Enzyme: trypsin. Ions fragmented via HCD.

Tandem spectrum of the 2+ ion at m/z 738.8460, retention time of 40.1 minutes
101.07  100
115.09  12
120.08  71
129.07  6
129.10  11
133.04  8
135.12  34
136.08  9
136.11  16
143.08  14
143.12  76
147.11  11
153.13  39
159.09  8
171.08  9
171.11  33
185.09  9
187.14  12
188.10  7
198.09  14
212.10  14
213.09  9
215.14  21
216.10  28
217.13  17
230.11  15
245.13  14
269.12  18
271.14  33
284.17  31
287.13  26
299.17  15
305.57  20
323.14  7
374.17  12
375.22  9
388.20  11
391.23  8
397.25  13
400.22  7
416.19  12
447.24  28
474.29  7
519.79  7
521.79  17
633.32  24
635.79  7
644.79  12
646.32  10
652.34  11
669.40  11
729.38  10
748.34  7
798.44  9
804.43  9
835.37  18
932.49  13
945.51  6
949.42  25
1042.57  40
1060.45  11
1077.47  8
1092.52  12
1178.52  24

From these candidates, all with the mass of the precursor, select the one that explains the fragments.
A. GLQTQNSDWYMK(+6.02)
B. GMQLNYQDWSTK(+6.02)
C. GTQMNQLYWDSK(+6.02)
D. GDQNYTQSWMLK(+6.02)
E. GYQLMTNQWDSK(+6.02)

Choose A, GLQTQNSDWYMK(+6.02). Matched b and y fragment ions: 12 for A, 2 for B, 3 for C, 3 for D and 1 for E.

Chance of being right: 0.99
Peak assignments: {"immonium Q": 101.07, "a2": 143.12, "y1": 153.13, "y1-H2O": 135.12, "b2": 171.11, "y2": 284.17, "y3": 447.24, "y7": 949.42, "y4": 633.32, "y9": 1178.52, "y6": 835.37, "y1-NH3": 136.11, "b3": 299.17, "y10-H2O++": 644.79, "y8-NH3": 1060.45, "immonium Y": 136.08, "immonium W": 159.09, "y8": 1077.47, "y5": 748.34, "b4": 400.22}